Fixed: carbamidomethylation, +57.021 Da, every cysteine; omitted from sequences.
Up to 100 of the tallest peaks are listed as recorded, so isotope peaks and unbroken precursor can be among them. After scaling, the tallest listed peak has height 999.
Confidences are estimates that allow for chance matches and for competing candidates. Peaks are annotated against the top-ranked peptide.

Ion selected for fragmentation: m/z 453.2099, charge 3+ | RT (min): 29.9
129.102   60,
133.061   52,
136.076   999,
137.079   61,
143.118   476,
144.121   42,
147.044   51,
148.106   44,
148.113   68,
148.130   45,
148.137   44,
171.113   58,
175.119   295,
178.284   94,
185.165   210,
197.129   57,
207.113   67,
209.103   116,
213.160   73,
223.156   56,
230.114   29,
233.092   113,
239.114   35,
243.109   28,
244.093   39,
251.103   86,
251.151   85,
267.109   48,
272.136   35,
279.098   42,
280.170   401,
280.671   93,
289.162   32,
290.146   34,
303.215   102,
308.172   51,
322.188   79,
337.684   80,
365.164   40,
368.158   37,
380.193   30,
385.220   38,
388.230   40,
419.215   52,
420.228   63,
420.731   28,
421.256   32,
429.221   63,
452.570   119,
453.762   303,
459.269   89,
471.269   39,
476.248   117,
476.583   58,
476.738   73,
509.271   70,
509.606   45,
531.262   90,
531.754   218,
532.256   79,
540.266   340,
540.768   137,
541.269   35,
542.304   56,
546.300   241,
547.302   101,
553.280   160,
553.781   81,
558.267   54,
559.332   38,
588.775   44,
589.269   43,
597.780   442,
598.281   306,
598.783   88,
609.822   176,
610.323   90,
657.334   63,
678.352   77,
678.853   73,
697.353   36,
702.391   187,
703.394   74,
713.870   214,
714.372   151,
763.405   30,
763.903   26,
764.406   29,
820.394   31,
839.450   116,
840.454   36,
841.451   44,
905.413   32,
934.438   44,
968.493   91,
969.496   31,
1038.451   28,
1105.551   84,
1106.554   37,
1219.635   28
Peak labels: 136.076 imm(Y), 137.079 imm(Y) iso1, 175.119 y1+, 243.109 internal-QN, 244.093 internal-DQ, 251.103 a2+, 272.136 y2-H2O+, 279.098 b2+, 280.170 y4++, 280.671 y4++ iso1, 290.146 y2+, 337.684 y5++, 385.220 internal-DIR, 419.215 y6++, 429.221 y3-NH3+, 531.262 y8-H2O++, 531.754 y8-NH3++, 532.256 y8-NH3++ iso1, 540.266 y8++, 540.768 y8++ iso1, 541.269 y8++ iso2, 542.304 y4-NH3+, 559.332 y4+, 588.775 y9-H2O++, 597.780 y9++, 598.281 y9++ iso1, 598.783 y9++ iso2, 657.334 y5-NH3+, 820.394 y6-NH3+, 934.438 y7-NH3+
ID: YDQNYDIRDR
Chance of being right: 99%
Mods: none; Calculated monoisotopic mass: 1356.6058 Da; Precursor mass error: +1.5 ppm; Explained intensity: 43%; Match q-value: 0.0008; Neutral mass: 1356.608 Da; Stretches of unproven order: Q3-N4, I7-R8

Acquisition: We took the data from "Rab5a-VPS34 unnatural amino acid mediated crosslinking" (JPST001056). The sample was obtained from Homo sapiens. The sample: material: SDS-PAGE gel band of crosslinked product (~126 kDa); treatment: crosslinking with Rab5a(Q79L)-GTP carrying BrCO6K at position 84; crosslinking partner: VPS34 complex II. Cleavage enzyme: trypsin. The mass spectrometer was Orbitrap Fusion Lumos.